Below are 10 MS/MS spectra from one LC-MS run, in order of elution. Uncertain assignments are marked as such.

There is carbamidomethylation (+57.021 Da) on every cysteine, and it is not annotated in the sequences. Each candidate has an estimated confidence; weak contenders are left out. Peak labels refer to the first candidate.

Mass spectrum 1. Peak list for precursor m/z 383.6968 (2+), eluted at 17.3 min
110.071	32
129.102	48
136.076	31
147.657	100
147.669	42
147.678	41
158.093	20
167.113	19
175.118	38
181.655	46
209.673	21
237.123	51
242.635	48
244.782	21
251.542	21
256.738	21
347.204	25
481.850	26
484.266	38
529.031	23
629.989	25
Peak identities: -
Call: unidentified
Measured neutral mass: 765.379 Da

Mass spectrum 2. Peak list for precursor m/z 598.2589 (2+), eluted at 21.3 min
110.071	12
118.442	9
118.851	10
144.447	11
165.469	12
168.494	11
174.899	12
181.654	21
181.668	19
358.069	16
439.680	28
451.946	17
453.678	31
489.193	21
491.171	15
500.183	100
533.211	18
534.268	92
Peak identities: 491.171 b4
Call: (+42.01)-MEGMLSTDNR
Match probability: 25%
Not ruled out: anything else (75%)
Measured neutral mass: 1194.503 Da

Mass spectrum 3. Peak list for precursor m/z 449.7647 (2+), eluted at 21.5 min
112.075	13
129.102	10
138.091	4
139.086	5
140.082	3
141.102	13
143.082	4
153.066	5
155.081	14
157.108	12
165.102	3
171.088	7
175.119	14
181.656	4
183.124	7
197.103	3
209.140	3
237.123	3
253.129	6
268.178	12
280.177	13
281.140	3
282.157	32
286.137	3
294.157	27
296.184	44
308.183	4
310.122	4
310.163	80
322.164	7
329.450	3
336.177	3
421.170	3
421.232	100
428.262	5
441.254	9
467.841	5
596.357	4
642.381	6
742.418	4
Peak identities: 175.119 y1 +R, 742.418 y7, 428.262 b4, 596.357 b6 +PA, 157.108 y1-18, 441.254 prec-17^2
Call: RLASPAQR
Match probability: 80%
Not ruled out: anything else (20%)
Measured neutral mass: 897.515 Da

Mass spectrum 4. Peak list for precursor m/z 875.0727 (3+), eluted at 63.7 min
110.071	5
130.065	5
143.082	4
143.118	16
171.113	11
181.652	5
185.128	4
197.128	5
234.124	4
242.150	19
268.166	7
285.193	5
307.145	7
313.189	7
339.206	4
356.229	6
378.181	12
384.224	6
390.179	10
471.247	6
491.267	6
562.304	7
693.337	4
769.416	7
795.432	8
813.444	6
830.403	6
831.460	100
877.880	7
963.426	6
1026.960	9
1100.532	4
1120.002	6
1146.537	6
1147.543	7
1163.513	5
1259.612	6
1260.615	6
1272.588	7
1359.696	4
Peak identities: -
Call: unassigned
Measured neutral mass: 2622.196 Da
Several fragments fit a peptide of similar m/z: GLAAAADGAAVGCGHAGDGNVHMAIACK/3 at m/z 874.74, with 171.113 b2, 242.150 b3, 307.145 y2, 313.189 b4, 378.181 y3, 384.224 b5, 491.267 y4, 562.304 y5, 693.337 y6, 830.403 y7, 1100.532 y10, 1272.588 y12

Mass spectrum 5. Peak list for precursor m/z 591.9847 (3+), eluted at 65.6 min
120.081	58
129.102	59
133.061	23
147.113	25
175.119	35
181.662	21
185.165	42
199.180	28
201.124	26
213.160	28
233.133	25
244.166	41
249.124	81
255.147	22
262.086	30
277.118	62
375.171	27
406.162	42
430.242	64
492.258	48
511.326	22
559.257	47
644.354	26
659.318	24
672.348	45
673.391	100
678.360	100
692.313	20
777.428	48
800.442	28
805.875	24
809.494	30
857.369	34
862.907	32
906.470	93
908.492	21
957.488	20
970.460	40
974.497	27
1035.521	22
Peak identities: 147.113 y1 +K, 974.497 y9, 559.257 b5, 672.348 b6 +L, 800.442 b7 +K, 129.102 y1-18, 644.354 a6
Call: RAAEMLKPCTLELGGK
Match probability: 80%
Not ruled out: anything else (20%)
Measured neutral mass: 1772.932 Da
Further peaks fit a co-eluting peptide: FEEVSVGYPR/2 at m/z 591.79, with 175.119 y1, 277.118 b2, 406.162 b3, 492.258 y4, 678.360 y6, 777.428 y7, 906.470 y8

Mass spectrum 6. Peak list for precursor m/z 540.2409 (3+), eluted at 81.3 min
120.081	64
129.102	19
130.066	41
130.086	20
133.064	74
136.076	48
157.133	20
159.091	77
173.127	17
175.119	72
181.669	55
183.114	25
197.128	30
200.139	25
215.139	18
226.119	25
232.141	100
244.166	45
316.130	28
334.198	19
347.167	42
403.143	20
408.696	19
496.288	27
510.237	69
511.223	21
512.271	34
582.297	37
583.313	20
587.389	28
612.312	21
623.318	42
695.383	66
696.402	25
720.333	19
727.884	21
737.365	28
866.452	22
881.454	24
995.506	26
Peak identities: -
Call: unidentified
Measured neutral mass: 1617.701 Da

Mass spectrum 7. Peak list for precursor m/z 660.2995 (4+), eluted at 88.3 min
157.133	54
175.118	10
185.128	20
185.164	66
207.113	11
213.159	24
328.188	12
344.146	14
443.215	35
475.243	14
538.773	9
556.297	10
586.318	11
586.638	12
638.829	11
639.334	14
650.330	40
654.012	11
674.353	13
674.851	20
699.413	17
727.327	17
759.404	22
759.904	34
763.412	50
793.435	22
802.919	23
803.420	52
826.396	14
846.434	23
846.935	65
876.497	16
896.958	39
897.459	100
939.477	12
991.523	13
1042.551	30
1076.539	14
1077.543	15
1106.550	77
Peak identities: -
Call: none found
Measured neutral mass: 2637.169 Da
Several fragments fit a peptide of similar m/z: VIDDIITM(+15.99)LNR/2 at m/z 659.86, with 175.118 y1, 213.159 b2, 328.188 b3, 443.215 b4, 556.297 b5, 650.330 y5, 763.412 y6, 876.497 y7, 991.523 y8, 1106.550 y9

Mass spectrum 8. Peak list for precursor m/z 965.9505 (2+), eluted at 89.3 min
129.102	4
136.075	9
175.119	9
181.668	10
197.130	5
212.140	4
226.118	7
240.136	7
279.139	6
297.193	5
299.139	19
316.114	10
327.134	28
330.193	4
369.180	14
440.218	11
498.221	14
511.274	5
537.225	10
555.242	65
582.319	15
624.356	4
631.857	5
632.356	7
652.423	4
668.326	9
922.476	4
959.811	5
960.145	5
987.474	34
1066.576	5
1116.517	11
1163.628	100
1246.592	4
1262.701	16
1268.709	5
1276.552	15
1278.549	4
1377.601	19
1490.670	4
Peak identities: -
Call: unknown
Measured neutral mass: 1929.886 Da
Several fragments fit a peptide of similar m/z: YYLLTCEPLSGEEAER/2 at m/z 965.45, with 175.119 y1, 327.134 b2, 440.218 b3, 987.474 y9, 1116.517 y10, 1276.552 y11, 1377.601 y12, 1490.670 y13

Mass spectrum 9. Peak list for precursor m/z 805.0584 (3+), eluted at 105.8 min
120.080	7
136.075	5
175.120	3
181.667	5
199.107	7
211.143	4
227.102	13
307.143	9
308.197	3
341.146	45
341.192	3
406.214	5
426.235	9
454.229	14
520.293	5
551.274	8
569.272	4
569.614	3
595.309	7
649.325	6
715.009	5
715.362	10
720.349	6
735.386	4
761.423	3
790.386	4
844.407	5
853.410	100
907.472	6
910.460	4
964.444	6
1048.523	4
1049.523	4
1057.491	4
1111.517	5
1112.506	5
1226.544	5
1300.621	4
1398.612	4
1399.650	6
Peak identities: -
Call: unknown
Measured neutral mass: 2412.153 Da

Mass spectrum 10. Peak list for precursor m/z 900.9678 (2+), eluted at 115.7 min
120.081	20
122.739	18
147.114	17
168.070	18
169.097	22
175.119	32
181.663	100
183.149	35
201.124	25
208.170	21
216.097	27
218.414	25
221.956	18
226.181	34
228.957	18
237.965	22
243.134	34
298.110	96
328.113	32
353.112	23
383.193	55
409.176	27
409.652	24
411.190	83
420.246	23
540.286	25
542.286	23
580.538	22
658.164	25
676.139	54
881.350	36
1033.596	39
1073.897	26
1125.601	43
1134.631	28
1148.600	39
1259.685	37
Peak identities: -
Call: no confident match
Measured neutral mass: 1799.921 Da

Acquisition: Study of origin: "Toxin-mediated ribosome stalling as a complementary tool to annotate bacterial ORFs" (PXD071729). The sample under study is from Mycobacterium tuberculosis H37Rv. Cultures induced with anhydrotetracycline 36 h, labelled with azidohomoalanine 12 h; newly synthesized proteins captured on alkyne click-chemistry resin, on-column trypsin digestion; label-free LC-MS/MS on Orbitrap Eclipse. The protease here was trypsin. Acquisition instrument: Orbitrap Eclipse.